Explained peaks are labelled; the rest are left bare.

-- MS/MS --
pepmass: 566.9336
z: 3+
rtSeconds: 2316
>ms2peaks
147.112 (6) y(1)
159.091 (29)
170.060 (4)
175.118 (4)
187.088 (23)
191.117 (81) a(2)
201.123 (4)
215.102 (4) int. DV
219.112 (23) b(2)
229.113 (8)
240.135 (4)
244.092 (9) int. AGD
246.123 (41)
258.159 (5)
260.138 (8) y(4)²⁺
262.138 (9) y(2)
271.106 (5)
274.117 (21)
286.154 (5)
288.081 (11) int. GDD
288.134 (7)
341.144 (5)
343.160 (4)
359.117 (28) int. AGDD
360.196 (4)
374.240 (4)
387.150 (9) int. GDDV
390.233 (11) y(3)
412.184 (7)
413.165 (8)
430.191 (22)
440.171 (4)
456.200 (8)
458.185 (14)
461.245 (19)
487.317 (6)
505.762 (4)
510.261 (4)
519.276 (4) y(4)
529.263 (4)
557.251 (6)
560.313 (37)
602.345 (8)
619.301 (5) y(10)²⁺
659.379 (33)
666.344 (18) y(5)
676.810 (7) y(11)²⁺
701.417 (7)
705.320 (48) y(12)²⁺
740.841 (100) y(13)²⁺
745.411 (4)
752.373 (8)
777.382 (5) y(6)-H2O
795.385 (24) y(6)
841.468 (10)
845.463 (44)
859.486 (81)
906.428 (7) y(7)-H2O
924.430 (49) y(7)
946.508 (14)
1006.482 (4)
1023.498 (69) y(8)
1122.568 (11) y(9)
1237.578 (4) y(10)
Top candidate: AFAGDDVVEEFEKDK [firm, 99%]
PTMs: none
Chemical formula: C75H111N17O28
Mass error: +0.3 ppm
Explained intensity: 51%
Precursor neutral mass: 1697.779 Da
Order taken from the database: A1-F2

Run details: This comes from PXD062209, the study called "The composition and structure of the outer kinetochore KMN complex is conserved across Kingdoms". Taxonomy: Arabidopsis thaliana. Sample conditions: material: cell suspension culture; extract: GSrhino affinity purification, on-bead digest. Enzyme: trypsin. Instrument: Q Exactive.